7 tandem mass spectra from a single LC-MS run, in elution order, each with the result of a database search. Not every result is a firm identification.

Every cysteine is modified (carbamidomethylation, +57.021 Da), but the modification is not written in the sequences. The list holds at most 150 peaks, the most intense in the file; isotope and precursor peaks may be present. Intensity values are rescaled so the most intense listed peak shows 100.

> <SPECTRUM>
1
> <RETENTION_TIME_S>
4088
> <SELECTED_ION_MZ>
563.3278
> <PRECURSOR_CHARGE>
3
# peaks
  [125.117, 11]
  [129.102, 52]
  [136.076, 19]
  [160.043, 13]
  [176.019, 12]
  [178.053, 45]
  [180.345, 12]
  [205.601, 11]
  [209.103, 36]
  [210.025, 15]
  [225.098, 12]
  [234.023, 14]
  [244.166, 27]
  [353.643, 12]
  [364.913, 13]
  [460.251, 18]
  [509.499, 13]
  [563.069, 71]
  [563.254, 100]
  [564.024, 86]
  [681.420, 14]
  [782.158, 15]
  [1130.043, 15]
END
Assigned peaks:
mz,ion
244.166,y2
681.420,y6
209.103,b2
129.102,y1-H2O
Suggested sequence: AHLAMVQQKPVQLPK
Confidence: uncertain
Measured neutral mass: 1686.962 Da

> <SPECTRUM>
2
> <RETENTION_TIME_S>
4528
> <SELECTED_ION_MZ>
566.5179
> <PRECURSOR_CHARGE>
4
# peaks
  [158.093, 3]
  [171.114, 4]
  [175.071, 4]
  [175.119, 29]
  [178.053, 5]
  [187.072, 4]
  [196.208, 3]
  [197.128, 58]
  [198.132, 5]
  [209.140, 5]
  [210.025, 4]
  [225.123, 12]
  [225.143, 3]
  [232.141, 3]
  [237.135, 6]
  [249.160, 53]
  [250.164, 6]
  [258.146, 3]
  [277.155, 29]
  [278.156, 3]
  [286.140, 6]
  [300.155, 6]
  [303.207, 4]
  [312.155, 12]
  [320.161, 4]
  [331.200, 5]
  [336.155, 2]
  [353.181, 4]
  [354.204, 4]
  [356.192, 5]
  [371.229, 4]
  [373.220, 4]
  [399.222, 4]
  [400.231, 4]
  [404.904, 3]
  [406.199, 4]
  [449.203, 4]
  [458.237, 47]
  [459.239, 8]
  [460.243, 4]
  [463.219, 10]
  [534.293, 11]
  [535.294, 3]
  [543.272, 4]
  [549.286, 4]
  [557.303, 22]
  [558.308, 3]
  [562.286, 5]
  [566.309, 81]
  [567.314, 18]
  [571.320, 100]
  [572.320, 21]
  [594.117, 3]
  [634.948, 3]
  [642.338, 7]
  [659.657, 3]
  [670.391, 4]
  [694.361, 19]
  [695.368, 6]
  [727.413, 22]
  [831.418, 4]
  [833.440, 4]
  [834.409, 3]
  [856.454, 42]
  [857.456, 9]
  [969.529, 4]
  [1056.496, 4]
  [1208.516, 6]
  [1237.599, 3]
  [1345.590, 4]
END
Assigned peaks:
mz,ion
175.119,y1
458.237,y4
557.303,y5
694.361,y6
831.418,y7
225.123,b2
312.155,b3
158.093,y1-NH3
197.128,a2
320.161,internal-AFT
449.203,internal-EAFT
198.132,a2 13C
459.239,y4 13C
460.243,y4 13C2
558.308,y5 13C
695.368,y6 13C
Suggested sequence: [Gln->pyro-Glu]-QLSSDGEREAFTQHHVPADR
Confidence: probable
Error: +0.5 ppm
Bond coverage: 7 of 19
Species: Leishmania tarentolae
Measured neutral mass: 2262.042 Da
Order not fixed by the main ion series: Q1-L2, S4-Q13, P17-D19
Probably mixed in: YLEGVPTPTR, charge 2, m/z 566.81; its peaks: b2 277.155, y3 373.220, b3 406.199, b4 463.219, b5 562.286, y5 571.320, y6 670.391, y7 727.413, y8 856.454, y9 969.529

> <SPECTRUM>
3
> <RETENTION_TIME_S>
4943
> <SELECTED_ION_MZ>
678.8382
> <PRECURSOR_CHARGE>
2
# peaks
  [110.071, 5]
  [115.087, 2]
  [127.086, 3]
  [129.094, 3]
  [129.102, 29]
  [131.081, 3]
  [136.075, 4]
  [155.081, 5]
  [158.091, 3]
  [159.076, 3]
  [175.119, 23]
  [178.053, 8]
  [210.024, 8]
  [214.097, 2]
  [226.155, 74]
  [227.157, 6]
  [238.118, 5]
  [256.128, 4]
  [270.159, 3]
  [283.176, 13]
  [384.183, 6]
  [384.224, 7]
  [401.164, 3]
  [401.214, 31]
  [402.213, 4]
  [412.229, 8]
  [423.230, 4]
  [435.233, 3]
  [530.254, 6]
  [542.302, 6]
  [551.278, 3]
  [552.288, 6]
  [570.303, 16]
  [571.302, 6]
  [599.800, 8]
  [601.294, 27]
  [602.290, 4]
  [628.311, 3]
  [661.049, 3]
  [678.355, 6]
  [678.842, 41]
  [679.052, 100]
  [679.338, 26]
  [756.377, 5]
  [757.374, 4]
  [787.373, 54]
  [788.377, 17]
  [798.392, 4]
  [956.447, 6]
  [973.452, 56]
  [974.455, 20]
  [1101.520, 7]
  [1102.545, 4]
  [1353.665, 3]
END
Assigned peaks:
mz,ion
175.119,y1
401.214,y3
530.254,y4
601.294,y5
787.373,y6
973.452,y7
551.278,y8²⁺
599.800,y9²⁺
628.311,y10²⁺
159.076,b2
256.128,b3
384.224,b4
570.303,b5
756.377,b6
956.447,b8
158.091,y1-NH3
384.183,y3-NH3
238.118,b3-H2O
552.288,b5-H2O
131.081,a2
127.086,internal-GP-CO
155.081,internal-GP
226.155,internal-PK
283.176,internal-GPK
798.392,internal-PKWWAE
227.157,internal-PK 13C
402.213,y3 13C
571.302,b5 13C
757.374,b6 13C
788.377,y6 13C
974.455,y7 13C
Suggested sequence: TGPKWWAEPER
Confidence: secure
Error: -0.3 ppm
Bond coverage: 9 of 10
Species: Leishmania tarentolae
Measured neutral mass: 1355.662 Da
Order not fixed by the main ion series: P9-E10

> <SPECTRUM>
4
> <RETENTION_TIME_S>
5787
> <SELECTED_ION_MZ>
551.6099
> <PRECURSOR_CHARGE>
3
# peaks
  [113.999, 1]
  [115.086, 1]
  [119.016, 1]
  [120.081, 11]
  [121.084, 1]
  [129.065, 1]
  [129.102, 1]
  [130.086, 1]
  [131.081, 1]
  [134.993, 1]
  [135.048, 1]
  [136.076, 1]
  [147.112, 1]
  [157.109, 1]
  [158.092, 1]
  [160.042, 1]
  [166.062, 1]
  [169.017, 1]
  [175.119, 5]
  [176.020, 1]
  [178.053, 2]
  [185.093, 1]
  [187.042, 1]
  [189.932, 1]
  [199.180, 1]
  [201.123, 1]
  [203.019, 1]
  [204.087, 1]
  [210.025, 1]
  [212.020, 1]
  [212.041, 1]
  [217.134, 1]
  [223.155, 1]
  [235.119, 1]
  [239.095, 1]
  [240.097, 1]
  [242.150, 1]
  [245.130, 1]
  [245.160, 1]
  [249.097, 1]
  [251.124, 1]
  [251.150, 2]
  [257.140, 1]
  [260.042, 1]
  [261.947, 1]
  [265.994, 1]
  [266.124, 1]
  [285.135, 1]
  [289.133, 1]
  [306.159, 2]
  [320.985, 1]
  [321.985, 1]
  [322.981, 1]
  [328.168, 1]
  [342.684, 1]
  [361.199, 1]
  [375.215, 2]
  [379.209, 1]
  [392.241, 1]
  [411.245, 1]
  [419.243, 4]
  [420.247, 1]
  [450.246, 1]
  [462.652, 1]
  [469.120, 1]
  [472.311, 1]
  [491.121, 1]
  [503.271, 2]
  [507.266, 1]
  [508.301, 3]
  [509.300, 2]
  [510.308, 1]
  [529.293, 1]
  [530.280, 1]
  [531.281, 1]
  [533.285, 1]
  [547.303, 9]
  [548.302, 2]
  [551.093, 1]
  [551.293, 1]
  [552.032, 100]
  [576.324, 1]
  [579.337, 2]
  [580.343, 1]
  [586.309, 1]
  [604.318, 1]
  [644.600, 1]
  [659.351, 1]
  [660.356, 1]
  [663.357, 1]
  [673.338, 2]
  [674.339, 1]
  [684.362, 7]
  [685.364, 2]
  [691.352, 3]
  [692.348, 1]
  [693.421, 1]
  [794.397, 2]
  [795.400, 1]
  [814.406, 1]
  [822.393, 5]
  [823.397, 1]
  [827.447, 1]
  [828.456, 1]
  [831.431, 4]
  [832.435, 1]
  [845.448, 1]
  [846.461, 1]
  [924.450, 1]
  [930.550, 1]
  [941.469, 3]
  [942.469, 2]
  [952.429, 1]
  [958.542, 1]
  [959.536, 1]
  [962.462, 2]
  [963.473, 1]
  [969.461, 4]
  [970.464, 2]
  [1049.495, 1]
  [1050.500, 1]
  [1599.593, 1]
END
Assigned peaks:
mz,ion
175.119,y1
306.159,y2
419.243,y3
547.303,y4
684.362,y5
342.684,y5²⁺
831.431,y6
962.462,y7
1049.495,y8
375.215,b3
503.271,b4
604.318,b5
691.352,b6
822.393,b7
969.461,b8
157.109,y1-H2O
158.092,y1-NH3
289.133,y2-NH3
529.293,y4-H2O
530.280,y4-NH3
814.406,y6-NH3
586.309,b5-H2O
673.338,b6-H2O
952.429,b8-NH3
576.324,a5
663.357,a6
794.397,a7
941.469,a8
242.150,internal-QL
245.130,internal-LM
257.140,internal-FH-CO
266.124,internal-HQ
285.135,internal-FH
379.209,internal-HQL
120.081,immonium F
121.084,immonium F 13C
420.247,y3 13C
531.281,y4-NH3 13C
548.302,y4 13C
674.339,b6-H2O 13C
685.364,y5 13C
795.400,a7 13C
823.397,b7 13C
832.435,y6 13C
942.469,a8 13C
963.473,y7 13C
970.464,b8 13C
1050.500,y8 13C
Suggested sequence: RFAQTSMFHQLMR
Confidence: secure
Error: +0.2 ppm
Bond coverage: 10 of 12
Species: Leishmania tarentolae
Measured neutral mass: 1651.808 Da
Order not fixed by the main ion series: R1-A3

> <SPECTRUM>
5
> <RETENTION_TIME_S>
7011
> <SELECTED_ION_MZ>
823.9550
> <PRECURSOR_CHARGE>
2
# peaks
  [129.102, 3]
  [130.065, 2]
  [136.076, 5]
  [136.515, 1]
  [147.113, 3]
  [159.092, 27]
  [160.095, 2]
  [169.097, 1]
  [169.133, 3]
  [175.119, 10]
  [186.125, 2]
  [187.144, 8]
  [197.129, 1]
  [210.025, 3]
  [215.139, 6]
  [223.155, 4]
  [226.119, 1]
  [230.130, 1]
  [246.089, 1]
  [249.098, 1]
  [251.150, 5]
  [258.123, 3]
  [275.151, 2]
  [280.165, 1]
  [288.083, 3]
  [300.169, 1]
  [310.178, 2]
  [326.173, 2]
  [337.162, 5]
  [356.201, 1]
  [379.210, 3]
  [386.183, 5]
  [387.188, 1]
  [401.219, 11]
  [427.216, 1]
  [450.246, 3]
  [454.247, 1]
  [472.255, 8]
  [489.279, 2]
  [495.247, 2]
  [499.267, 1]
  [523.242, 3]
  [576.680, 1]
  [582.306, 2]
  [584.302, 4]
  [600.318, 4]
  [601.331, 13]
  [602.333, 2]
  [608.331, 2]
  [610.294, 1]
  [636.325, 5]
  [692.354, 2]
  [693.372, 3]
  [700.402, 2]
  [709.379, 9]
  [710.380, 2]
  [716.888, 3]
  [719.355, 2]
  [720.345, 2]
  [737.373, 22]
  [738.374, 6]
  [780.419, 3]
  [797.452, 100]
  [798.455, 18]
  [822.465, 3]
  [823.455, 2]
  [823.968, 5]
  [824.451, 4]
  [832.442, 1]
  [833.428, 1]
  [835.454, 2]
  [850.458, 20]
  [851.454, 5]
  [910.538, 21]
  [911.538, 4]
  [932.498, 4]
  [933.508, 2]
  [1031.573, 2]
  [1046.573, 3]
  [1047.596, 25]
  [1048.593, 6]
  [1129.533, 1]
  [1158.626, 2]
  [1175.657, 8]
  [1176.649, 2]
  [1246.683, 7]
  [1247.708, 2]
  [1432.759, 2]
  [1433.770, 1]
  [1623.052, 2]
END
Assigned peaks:
mz,ion
175.119,y1
601.331,y5
700.402,y6
797.452,y7
910.538,y8
1047.596,y9
1175.657,y10
1246.683,y11
1432.759,y12
716.888,y12²⁺
215.139,b2
401.219,b3
472.255,b4
600.318,b5
737.373,b6
850.458,b7
1046.573,b9
584.302,y5-NH3
780.419,y7-NH3
1158.626,y10-NH3
197.129,b2-H2O
454.247,b4-H2O
582.306,b5-H2O
720.345,b6-NH3
832.442,b7-H2O
833.428,b7-NH3
187.144,a2
709.379,a6
822.465,a7
223.155,internal-HI-CO
230.130,internal-WA-CO
251.150,internal-HI
258.123,internal-WA
300.169,internal-LW
337.162,internal-AQH
379.210,internal-QHI
386.183,internal-WAQ
427.216,internal-PSLE
450.246,internal-AQHI
499.267,internal-LWAQ
523.242,internal-WAQH
159.092,immonium W
160.095,immonium W 13C
387.188,internal-WAQ 13C
602.333,y5 13C
710.380,a6 13C
738.374,b6 13C
798.455,y7 13C
851.454,b7 13C
911.538,y8 13C
1048.593,y9 13C
1433.770,y12 13C
Suggested sequence: TLWAQHIPVPSLER
Confidence: secure
Error: +0.9 ppm
Bond coverage: 9 of 13
Species: Leishmania tarentolae
Measured neutral mass: 1645.895 Da
Order not fixed by the main ion series: T1-L2, P10-E13

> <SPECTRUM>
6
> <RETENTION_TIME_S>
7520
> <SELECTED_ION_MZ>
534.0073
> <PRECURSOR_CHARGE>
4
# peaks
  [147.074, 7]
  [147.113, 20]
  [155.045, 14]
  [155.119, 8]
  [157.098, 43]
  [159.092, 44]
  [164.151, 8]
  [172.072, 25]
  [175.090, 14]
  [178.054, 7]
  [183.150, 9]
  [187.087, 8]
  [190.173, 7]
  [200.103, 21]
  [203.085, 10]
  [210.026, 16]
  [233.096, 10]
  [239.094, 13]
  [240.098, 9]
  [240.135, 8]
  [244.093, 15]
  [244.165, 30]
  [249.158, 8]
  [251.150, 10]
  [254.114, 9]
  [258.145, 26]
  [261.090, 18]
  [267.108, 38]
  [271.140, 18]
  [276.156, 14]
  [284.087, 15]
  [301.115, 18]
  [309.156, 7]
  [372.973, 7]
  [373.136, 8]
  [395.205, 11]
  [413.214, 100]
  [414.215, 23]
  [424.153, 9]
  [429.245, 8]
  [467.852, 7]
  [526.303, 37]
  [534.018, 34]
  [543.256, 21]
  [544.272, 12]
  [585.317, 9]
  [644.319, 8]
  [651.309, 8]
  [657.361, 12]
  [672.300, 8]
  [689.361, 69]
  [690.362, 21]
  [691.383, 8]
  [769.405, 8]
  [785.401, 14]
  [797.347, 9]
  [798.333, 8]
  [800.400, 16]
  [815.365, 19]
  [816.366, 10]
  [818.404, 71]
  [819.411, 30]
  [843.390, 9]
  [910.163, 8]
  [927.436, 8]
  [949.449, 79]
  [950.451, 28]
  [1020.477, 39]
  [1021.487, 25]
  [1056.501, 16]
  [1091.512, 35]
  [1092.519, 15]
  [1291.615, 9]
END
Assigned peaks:
mz,ion
147.113,y1
276.156,y2
413.214,y3
526.303,y4
689.361,y5
818.404,y6
949.449,y7
1020.477,y8
1091.512,y9
157.098,b2
271.140,b3
843.390,b7
258.145,y2-H2O
395.205,y3-H2O
800.400,y6-H2O
254.114,b3-NH3
172.072,internal-GN
175.090,internal-AM-CO
200.103,internal-AQ
203.085,internal-AM
233.096,internal-ME-CO
244.093,internal-NE
251.150,internal-IH
261.090,internal-ME
267.108,internal-HE
301.115,internal-GNE
373.136,internal-NEE
414.215,internal-YIH
424.153,internal-MEY
543.256,internal-EYIH
159.092,immonium W
690.362,y5 13C
819.411,y6 13C
950.451,y7 13C
1021.487,y8 13C
1092.519,y9 13C
Suggested sequence: VGNEEKWAQAAMEYIHEK
Confidence: secure
Error: +0.2 ppm
Bond coverage: 12 of 17
Species: Leishmania tarentolae
Measured neutral mass: 2132.000 Da
Order not fixed by the main ion series: V1-G2, E4-W7, A8-Q9

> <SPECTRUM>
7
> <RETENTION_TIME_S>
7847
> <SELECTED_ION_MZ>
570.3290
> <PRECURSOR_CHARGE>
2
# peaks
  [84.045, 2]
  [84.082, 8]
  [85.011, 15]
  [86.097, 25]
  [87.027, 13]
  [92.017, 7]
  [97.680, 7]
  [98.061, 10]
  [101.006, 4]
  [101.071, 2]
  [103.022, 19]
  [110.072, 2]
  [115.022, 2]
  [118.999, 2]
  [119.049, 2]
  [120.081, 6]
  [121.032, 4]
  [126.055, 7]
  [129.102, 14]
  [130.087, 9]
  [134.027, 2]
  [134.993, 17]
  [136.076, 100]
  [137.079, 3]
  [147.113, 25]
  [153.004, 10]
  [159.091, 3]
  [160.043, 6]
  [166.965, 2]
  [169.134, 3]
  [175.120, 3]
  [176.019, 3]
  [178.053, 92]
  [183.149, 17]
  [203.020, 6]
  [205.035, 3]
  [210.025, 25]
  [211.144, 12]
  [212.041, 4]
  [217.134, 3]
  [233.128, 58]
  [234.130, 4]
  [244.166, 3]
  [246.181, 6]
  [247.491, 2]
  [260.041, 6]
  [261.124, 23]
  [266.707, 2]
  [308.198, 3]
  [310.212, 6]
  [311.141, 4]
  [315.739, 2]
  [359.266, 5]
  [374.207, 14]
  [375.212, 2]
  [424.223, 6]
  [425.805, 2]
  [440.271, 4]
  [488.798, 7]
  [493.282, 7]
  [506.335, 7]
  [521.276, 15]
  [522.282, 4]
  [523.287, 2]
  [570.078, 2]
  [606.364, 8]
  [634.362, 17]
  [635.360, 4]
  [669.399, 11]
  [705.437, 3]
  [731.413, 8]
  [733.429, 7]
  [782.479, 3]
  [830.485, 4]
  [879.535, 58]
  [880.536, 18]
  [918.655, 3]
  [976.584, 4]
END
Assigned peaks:
mz,ion
147.113,y1
246.181,y2
359.266,y3
506.335,y4
669.399,y5
782.479,y6
879.535,y7
440.271,y7²⁺
976.584,y8
488.798,y8²⁺
261.124,b2
129.102,y1-H2O
130.087,y1-NH3
233.128,a2
183.149,internal-PI-CO
211.144,internal-PI
308.198,internal-PPI
311.141,internal-YF
374.207,internal-PIY
424.223,internal-IYF
521.276,internal-PIYF
634.362,internal-PIYFL
731.413,internal-PPIYFL
733.429,internal-PIYFLV
84.082,immonium K-NH3
86.097,immonium L/I
120.081,immonium F
136.076,immonium Y
137.079,immonium Y 13C
234.130,a2 13C
375.212,internal-PIY 13C
522.282,internal-PIYF 13C
523.287,internal-PIYF 13C2
635.360,internal-PIYFL 13C
880.536,y7 13C
Suggested sequence: YPPIYFLVK
Confidence: uncertain
Other possibilities: YPPIYFIVK (uncertain)
Measured neutral mass: 1138.643 Da

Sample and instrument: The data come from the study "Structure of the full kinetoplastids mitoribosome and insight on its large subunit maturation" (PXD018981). Species in the dataset: Leishmania tarentolae and Trypanosoma cruzi cruzi. The protease used was trypsin. The mass spectrometer used for acquisition was Q Exactive.